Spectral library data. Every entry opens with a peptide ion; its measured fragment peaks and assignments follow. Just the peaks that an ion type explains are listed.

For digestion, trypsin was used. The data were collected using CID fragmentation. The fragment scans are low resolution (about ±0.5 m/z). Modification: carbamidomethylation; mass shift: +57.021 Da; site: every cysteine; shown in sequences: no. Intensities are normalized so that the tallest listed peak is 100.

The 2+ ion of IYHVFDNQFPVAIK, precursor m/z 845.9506
708.01; 100 [y12²⁺]
1178.57; 97 [y10]
836.73; 77 [precursor-H2O²⁺]
1164.58; 53 [b9]
1179.57; 48 [y10 13C]
916.42; 45 [y8]
1277.74; 44 [y11]
775.53; 41 [b6]
716.55; 35 [b12²⁺]
789.61; 24 [y13²⁺]
527.32; 23 [y5]
414.18; 23 [b3]
1031.47; 22 [y9]
Reliability: 99%